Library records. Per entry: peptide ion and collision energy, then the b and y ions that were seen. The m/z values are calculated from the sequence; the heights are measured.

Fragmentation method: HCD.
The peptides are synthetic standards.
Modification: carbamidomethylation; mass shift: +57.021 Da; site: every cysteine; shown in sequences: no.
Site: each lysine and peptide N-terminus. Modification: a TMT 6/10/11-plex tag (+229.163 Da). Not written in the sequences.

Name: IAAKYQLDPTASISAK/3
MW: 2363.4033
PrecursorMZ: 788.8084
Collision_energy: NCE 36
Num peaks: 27
343.254 12 b1
376.276 16 y1
414.291 7 b2
421.797 7 b4^2
447.313 10 y2
485.328 5 b3
503.328 8 b5^2
534.345 27 y3
567.358 26 b6^2
623.900 10 b7^2
647.429 8 y4
681.413 100 b8^2
729.940 1 b9^2
734.461 12 y5
780.464 3 b10^2
805.498 7 y6
815.982 2 b11^2
842.586 2 b4
859.498 3 b12^2
906.546 3 y7
959.556 2 b14^2
1003.599 28 y8
1011.585 2 y15^2
1118.625 3 y9
1133.708 2 b6
1231.710 1 y10
1361.819 2 b8

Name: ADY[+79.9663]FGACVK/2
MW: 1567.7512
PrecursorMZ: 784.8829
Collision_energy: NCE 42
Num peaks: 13
301.207 34 b1
376.276 74 y1
416.234 100 b2
475.344 15 y2
635.375 26 y3
659.264 22 b3
706.412 11 y4
763.433 20 y5
806.332 15 b4
863.354 22 b5
910.502 15 y6
934.391 10 b6
1094.422 10 b7

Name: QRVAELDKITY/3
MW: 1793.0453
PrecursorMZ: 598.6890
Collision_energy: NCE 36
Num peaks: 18
182.081 15 y1
257.669 14 b2^2
283.129 16 y2
358.229 3 b1
407.243 28 b5^2
463.785 5 b6^2
514.330 4 b2
521.298 100 b7^2
699.927 17 b8^2
718.919 4 y10^2
753.471 33 y4
756.469 8 b9^2
813.478 12 b5
868.498 18 y5
926.562 5 b6
981.582 16 y6
1041.589 34 b7
1110.624 6 y7

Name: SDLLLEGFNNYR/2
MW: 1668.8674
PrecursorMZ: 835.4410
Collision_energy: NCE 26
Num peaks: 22
175.119 22 y1
317.202 17 b1
338.182 14 y2
432.229 100 b2
452.225 4 y3
545.313 34 b3
566.268 6 y4
658.397 56 b4
713.337 4 y5
770.358 79 y6
771.481 40 b5
899.401 35 y7
900.524 72 b6
957.545 13 b7
1012.485 36 y8
1104.614 12 b8
1125.569 24 y9
1218.657 8 b9
1238.653 69 y10
1332.700 11 b10
1353.680 14 y11
1495.763 15 b11

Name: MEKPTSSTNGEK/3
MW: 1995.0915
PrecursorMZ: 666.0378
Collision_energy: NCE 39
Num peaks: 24
361.211 50 b1
376.276 100 y1
424.259 85 b3^2
472.786 12 b4^2
490.253 83 b2
505.318 21 y2
523.309 35 b5^2
562.340 71 y3
566.825 42 b6^2
575.301 4 y9^2
610.341 33 b7^2
660.865 27 b8^2
676.383 56 y4
717.887 40 b9^2
746.398 15 b10^2
753.930 38 y10^2
777.430 35 y5
810.919 33 b11^2
818.451 29 y11^2
847.511 25 b3
864.462 33 y6
951.494 29 y7
1052.542 10 y8
1149.595 77 y9

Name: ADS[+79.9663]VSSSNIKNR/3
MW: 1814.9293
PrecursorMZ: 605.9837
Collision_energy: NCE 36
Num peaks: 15
175.119 100 y1
289.162 7 y2
301.207 32 b1
323.714 5 y3^2
380.256 11 y4^2
416.234 72 b2
437.277 8 y5^2
480.793 24 y6^2
524.309 18 y7^2
567.825 27 y8^2
617.359 27 y9^2
646.420 11 y3
821.416 6 b11^2
1047.611 5 y7
1134.643 13 y8